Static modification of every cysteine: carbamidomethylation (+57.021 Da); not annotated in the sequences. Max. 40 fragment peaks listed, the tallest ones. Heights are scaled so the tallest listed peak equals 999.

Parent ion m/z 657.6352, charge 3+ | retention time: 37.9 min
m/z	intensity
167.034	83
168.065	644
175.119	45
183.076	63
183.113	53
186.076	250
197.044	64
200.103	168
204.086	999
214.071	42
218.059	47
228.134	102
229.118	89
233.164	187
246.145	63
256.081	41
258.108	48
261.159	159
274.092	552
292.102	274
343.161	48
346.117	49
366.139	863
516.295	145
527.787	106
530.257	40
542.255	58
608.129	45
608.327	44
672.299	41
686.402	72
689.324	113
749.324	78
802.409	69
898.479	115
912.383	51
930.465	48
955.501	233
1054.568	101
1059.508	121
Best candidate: AQLNDFLQEYGTQGCQV
ID confidence: confident, 99%
Could also be: -
Elemental formula: C84H127N23O30S
Monoisotopic mass: 1969.8840 Da
Intensity explained: 17%
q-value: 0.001
Precursor neutral mass: 1969.884 Da
Specificity: one end was not made by the enzyme
Residues whose order the peaks leave open: A1-Q2, L3-D5, G11-C15, Q16-V17
Annotation:
ion	m/z
b2-NH3	183.076
b2	200.103
y2-H2O	228.134
y2-NH3	229.118
y2	246.145
b5	542.255
b6-NH3	672.299
b6	689.324
y7	749.324
b7	802.409
y8	912.383
b8	930.465
b9	1059.508

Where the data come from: The sample: material: plasma. Protease used: trypsin. Acquired with HCD fragmentation.